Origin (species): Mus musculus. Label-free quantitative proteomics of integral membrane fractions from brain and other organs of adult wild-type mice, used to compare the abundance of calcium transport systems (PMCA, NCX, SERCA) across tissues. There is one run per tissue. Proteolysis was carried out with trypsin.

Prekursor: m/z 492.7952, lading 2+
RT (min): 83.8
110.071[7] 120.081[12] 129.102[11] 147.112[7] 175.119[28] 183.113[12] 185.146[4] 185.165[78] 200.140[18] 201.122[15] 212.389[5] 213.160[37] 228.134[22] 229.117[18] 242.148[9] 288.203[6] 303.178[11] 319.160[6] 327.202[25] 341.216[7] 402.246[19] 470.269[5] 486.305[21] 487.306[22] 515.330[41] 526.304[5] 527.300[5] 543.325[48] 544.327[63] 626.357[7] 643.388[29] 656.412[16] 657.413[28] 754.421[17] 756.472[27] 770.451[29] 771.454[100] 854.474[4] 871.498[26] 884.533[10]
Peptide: LDLQLVQR - firm, 99%
Modified residues: none | Calculated mass: 983.5764 Da | Backbone bonds with an ion: 7 of 7 | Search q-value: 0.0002 | Neutral mass: 983.576 Da
Peaks accounted for: y1 175.119; a2 201.122; b2 229.117; y2 303.178; internal QLV 341.216; y3 402.246; y4 515.330; y5-NH3 626.357; y5 643.388; y6 756.472; y7-NH3 854.474; y7 871.498
Probable second peptide in the scan: VLNLGPITR/2 at m/z 491.80, with b2 213.160; b3 327.202; y4 486.305; y5 543.325; y6 656.412; y7 770.451